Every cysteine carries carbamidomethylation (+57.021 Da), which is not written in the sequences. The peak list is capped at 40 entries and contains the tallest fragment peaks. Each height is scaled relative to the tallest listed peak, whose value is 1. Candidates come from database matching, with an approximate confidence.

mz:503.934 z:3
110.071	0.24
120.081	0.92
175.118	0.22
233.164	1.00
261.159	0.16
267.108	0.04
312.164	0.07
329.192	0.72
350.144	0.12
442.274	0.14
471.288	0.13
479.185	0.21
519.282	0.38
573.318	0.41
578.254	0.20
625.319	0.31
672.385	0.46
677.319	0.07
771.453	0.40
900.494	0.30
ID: IFPDHEVVMIPGR [likely]; else LFPDHEVVMIPGR [long shot]
I/L variants: identical fragment masses.
Peak labels for the leading candidate: 233.16 -> a2 | 120.08 -> immonium F | 329.19 -> y3 | 672.39 -> y6 | 573.32 -> y5 | 771.45 -> y7 | 519.28 -> y9++ | 625.32 -> y11++ | 900.49 -> y8 | 110.07 -> immonium H | 175.12 -> y1 | 479.19 -> internal-PDHE | 578.25 -> internal-PDHEV | 261.16 -> b2 | 442.27 -> y4 | 350.14 -> internal-PDH | 677.32 -> internal-PDHEVV | 312.16 -> y3-NH3 | 267.11 -> internal-HE

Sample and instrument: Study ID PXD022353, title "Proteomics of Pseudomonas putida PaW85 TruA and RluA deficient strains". Taxon: Pseudomonas putida KT2440. Sample details: strain: PaW85 (KT2440 isogenic); material: whole cells; genotype: wild type; medium: M9 glucose + casamino acids; time: mid-log phase. Digestion: trypsin. For these measurements the instrument was LTQ Orbitrap XL.